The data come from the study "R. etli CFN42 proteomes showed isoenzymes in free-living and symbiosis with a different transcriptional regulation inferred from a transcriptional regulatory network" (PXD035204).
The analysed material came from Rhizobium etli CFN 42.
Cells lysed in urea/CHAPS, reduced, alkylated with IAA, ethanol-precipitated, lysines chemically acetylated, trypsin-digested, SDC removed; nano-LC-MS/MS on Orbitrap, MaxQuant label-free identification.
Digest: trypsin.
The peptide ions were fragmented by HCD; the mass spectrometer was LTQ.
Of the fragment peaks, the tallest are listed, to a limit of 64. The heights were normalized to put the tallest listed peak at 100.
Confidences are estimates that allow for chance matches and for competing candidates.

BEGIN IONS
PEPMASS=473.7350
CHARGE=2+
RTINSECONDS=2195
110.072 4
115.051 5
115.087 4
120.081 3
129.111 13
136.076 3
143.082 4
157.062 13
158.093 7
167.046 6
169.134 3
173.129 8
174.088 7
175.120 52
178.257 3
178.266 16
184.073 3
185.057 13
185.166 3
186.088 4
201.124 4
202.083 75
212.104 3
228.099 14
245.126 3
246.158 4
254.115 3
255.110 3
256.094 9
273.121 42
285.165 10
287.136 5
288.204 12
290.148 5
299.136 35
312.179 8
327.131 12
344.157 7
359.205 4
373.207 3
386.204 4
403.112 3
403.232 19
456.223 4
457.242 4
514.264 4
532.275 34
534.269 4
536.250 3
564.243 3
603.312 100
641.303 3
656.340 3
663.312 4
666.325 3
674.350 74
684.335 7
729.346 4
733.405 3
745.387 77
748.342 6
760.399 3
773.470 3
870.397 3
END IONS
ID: SNAAAELDR
Estimated confidence: 0.99
Competing matches: nothing close
Formula: C37H63N13O16
Calculated monoisotopic mass: 945.4516 Da
Bond coverage: 7 of 8
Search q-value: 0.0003
Protein match: Probable protein secretion protein, HlyD family (RHE_PD00332, Q8KKR3)
Protein positions: 168-176
Species: Rhizobium etli
Observed mass: 945.455 Da
Peaks accounted for:
603.312  y5
745.387  y7
202.083  b2
674.350  y6
175.120  y1
273.121  b3
532.275  y4
403.232  y3
185.057  b2-17
327.131  b4-17
256.094  b3-17
174.088  a2
344.157  b4
158.093  y1-17
290.148  y2
386.204  y3-17
143.082  int AA
115.087  int AA-28
186.088  int NA
514.264  y4-18
656.340  y6-18
245.126  a3
255.110  b3-18
184.073  b2-18